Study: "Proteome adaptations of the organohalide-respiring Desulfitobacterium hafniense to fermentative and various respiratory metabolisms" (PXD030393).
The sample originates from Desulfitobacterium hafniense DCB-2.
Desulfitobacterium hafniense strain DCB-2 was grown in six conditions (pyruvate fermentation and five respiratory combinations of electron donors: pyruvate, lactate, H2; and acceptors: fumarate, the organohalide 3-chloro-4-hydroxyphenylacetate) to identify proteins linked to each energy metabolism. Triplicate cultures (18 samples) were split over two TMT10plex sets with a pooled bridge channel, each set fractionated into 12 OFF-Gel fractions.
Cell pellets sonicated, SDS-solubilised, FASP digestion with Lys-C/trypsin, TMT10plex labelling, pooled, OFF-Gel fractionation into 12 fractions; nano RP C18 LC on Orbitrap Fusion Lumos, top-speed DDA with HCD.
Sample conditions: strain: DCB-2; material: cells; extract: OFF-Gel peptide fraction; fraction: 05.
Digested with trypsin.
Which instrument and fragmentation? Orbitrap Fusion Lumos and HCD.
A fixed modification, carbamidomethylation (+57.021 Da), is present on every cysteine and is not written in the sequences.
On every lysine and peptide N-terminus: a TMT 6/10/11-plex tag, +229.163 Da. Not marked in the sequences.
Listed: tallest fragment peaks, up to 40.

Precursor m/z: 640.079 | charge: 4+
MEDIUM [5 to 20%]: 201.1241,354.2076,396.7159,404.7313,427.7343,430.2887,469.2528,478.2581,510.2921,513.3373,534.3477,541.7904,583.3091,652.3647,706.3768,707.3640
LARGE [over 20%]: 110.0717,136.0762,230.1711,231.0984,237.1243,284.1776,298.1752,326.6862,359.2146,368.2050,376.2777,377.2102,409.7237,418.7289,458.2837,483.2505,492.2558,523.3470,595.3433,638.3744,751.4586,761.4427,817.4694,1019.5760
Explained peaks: y1 +K 376.2777, y2 +F 523.3470, y3 +D 638.3744, y4 +I 751.4586, b1 +E 359.2146, b2 +V 458.2837, b3 +H 595.3433, b3^2 298.1752, b4 +G 652.3647, b4^2 326.6862, b5^2 +T 377.2102, b6^2 +T 427.7343, b7^2 +E 492.2558, b8^2 +V 541.7904, y7-CH4SO 1019.5760, b5-H2O^2 368.2050, b6-H2O^2 418.7289, b7-H2O^2 483.2505, b9-H2O^2 583.3091, a2 430.2887, internal-VT 201.1241, internal-TE 231.0984, immonium H 110.0717, immonium Y 136.0762, tag ion 230.1711
Peptide: EVHGTTEVTYQGQM(+15.99)IDFK
Assignment confidence: strong
Not ruled out: none found
Mods: oxidation on M14
Elemental formula: C107[13C]8H179N25[15N]2O36S
Calculated monoisotopic mass: 2556.2936 Da
Backbone bonds with an ion: 12 of 17
Protein: Lysine--tRNA ligase (lysS, B8FZE8)
Residues: 286-303
Precursor neutral mass: 2556.287 Da
Residues the ladder does not order: T9-M14